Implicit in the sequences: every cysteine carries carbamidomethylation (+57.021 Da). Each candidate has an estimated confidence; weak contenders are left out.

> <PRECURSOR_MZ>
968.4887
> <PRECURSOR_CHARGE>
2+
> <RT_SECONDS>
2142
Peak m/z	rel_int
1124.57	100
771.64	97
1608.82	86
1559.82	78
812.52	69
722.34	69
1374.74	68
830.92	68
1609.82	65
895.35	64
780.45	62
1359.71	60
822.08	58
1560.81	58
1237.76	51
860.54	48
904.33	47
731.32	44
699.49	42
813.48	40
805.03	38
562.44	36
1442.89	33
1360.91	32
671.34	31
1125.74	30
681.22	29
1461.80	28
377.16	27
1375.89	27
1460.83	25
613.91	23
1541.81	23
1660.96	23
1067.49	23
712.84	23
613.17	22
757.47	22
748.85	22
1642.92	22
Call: KAQPHHLGSCGSVTVTKE - 99%
Molecular formula: C81H134N26O27S | Protein match: Heat shock protein 60, mitochondrial (hsp60, Q09864) | Residues: 342-359 | Neutral mass: 1934.963 Da | Residues the ladder does not order: K1-Q3, P4-H5, S9-V13, K17-E18
Peak labels: {"y3": 377.16, "y10": 1067.49, "y11": 1124.57, "y12": 1237.76, "y13": 1374.74, "y15": 1608.82, "y15^2": 805.03, "b5": 562.44, "b6": 699.49, "b7": 812.52, "b13": 1359.71, "b14": 1460.83, "b15": 1559.82, "b15^2": 780.45, "b16": 1660.96, "b15-18": 1541.81, "b16-18": 1642.92, "b7+i": 813.48, "y11+i": 1125.74, "b13+i": 1360.91, "y13+i": 1375.89, "b14+i": 1461.80, "b15+i": 1560.81, "y15+i": 1609.82}

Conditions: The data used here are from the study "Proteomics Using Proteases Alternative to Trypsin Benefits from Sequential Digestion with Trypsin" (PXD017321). The material is from Schizosaccharomyces pombe OY26. These are CID spectra acquired on LTQ Orbitrap Elite. Fragment m/z values are accurate only to about 0.5.